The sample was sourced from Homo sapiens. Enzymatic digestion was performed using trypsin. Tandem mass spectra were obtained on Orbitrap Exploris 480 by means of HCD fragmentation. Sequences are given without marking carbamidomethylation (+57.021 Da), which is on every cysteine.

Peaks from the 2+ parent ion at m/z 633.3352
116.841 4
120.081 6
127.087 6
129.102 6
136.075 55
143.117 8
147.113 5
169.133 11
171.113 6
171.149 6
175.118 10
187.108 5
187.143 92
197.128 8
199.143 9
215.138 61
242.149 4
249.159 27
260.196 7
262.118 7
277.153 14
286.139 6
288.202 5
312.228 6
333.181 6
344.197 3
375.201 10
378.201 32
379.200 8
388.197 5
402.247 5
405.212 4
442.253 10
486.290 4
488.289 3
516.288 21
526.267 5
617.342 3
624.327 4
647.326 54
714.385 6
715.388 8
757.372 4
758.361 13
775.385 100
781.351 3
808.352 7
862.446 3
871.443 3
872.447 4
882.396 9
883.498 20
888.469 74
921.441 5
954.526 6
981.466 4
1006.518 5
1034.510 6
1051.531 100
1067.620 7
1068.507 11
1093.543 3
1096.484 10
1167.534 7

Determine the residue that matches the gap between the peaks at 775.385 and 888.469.
Observed difference: 113.084. Matching residue: leucine or isoleucine (L/I). Residue mass: 113.084.

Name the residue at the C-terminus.
Arginine (R).

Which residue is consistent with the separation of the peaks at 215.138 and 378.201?
The interval measures 163.063 and matches tyrosine (Y), residue mass 163.063.

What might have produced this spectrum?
{"TLYLQMNNLR": "99%"}

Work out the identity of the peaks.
{"Y immonium": 136.08, "y1+": 175.12, "a2+": 187.14, "b2-H2O+": 197.13, "b2+": 215.14, "int(LQ)": 242.15, "int(LY-CO)": 249.16, "int(LY)": 277.15, "y2+": 288.20, "b3+": 378.20, "y6++": 388.20, "y3+": 402.25, "int(YLQ)": 405.21, "y4+": 516.29, "y8++": 526.27, "precursor-H2O++": 624.33, "y5+": 647.33, "y6-NH3+": 758.36, "y6+": 775.39, "y7-NH3+": 871.44, "y7-NH3+ M+1": 872.45, "y7+": 888.47, "y8-NH3+": 1034.51, "y8+": 1051.53}

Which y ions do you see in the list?
y1, y2, y3, y4, y5, y6, y7 and y8.

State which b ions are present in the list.
b2 and b3.

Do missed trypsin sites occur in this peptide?
Missed cleavages: none.

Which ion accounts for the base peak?
m/z 775.385, ion y6+, the last 6 residues (QMNNLR), charge 1+.